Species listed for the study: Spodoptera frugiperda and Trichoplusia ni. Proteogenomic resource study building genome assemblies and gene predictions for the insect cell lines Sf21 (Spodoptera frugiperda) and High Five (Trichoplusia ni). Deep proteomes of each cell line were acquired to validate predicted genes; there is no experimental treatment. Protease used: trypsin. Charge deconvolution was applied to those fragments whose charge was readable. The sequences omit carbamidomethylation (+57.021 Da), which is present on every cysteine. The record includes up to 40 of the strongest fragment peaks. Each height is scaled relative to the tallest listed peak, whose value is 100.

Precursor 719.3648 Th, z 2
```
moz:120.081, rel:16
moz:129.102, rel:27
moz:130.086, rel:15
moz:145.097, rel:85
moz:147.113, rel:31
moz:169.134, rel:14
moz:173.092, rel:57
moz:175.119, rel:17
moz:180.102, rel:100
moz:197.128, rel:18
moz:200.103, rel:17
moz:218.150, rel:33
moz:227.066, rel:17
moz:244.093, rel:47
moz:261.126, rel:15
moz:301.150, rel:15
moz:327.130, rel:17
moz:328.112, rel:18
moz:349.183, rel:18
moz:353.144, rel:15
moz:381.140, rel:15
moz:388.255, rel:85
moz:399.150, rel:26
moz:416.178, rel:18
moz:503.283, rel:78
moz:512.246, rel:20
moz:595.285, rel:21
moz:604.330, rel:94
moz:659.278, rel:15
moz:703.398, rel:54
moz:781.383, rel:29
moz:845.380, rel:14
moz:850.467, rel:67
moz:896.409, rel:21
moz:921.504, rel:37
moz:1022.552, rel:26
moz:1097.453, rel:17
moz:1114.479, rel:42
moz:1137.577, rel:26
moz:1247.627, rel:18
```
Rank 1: TAQDTAFVTN[Deamidated]GLAK
ID confidence: 99%
Competing matches: -
Formula: C62H100N16O23 | Calculated mass: 1436.7147 Da | Bonds covered: 11 of 13 | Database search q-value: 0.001
Interpreted peaks:
```
moz:120.081, rel:16, ion:immonium F
moz:129.102, rel:27, ion:y1-H2O
moz:130.086, rel:15, ion:y1-NH3
moz:145.097, rel:85, ion:a2
moz:147.113, rel:31, ion:y1
moz:169.134, rel:14, ion:none
moz:173.092, rel:57, ion:b2
moz:175.119, rel:17, ion:none
moz:180.102, rel:100, ion:none
moz:197.128, rel:18, ion:none
moz:200.103, rel:17, ion:internal AQ
moz:218.150, rel:33, ion:y2
moz:227.066, rel:17, ion:none
moz:244.093, rel:47, ion:internal QD
moz:261.126, rel:15, ion:none
moz:301.150, rel:15, ion:b3
moz:327.130, rel:17, ion:none
moz:328.112, rel:18, ion:none
moz:349.183, rel:18, ion:none
moz:353.144, rel:15, ion:none
moz:381.140, rel:15, ion:none
moz:388.255, rel:85, ion:y4
moz:399.150, rel:26, ion:b4-NH3
moz:416.178, rel:18, ion:b4
moz:503.283, rel:78, ion:y5
moz:512.246, rel:20, ion:none
moz:595.285, rel:21, ion:none
moz:604.330, rel:94, ion:y6
moz:659.278, rel:15, ion:none
moz:703.398, rel:54, ion:y7
moz:781.383, rel:29, ion:none
moz:845.380, rel:14, ion:none
moz:850.467, rel:67, ion:y8
moz:896.409, rel:21, ion:none
moz:921.504, rel:37, ion:y9
moz:1022.552, rel:26, ion:y10
moz:1097.453, rel:17, ion:none
moz:1114.479, rel:42, ion:none
moz:1137.577, rel:26, ion:y11
moz:1247.627, rel:18, ion:y12-H2O
```